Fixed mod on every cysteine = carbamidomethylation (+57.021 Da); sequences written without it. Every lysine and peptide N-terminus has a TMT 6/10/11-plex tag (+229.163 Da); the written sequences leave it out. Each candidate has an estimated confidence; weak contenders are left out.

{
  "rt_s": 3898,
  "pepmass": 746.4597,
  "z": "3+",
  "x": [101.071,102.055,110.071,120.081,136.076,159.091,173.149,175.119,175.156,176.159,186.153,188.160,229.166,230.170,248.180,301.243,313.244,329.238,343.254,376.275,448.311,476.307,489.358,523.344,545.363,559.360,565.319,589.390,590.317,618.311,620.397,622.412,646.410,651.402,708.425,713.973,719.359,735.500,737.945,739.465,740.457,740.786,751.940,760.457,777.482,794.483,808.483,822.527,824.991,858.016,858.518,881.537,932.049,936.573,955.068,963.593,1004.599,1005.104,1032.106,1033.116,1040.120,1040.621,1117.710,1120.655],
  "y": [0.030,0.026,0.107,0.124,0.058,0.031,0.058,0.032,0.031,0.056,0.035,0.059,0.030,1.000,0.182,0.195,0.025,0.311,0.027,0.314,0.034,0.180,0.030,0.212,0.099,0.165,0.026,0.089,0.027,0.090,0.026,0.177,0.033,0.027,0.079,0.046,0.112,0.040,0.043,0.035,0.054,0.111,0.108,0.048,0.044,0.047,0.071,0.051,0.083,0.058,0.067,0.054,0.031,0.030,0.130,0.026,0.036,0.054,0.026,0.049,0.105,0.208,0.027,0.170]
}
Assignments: 376.275 [y1+]; 523.344 [y2+]; 622.412 [y3+]; 735.500 [y4+]; 822.527 [y5+]; 936.573 [y6+]; 1120.655 [y8+]; 739.465 [y9++]; 824.991 [y11++]; 881.537 [y12++]; 955.068 [y13++]; 329.238 [b1+]; 476.307 [b2+]; 589.390 [b3+]; 646.410 [b4+]; 760.457 [b5+]; 1117.710 [b6+]; 559.360 [b6++]; 651.402 [b8++]; 708.425 [b9++]; 751.940 [b10++]; 808.483 [b11++]; 858.016 [b12++]; 301.243 [a1+]; 448.311 [a2+]; 740.457 [precursor-H2O+++]; 740.786 [precursor-NH3+++]; 120.081 [imm. F]; 230.170 [whole tag]; 858.518 [b12++ iso1]
Plausible peptides:
1. VFLGNKPSNSIVFK (0.99)
Modified residues: only the fixed ones
Elemental formula: C97[13C]12H176N21[15N]3O25
Precursor mass error: +0.9 ppm
Explained intensity: 68%
Bonds covered: 12 of 13
Species: Oreochromis niloticus
Observed mass: 2236.357 Da
Stretches of unproven order: P7-S8

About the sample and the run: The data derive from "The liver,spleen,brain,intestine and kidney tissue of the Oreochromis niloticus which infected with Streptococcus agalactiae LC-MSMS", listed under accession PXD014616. Sample species: Oreochromis niloticus niloticus. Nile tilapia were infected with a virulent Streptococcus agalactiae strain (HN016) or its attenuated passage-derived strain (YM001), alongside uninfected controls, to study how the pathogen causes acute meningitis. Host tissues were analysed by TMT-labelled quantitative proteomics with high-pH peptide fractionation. The sample: fraction: 10. Cleavage enzyme: trypsin. Measured on Q Exactive (HCD).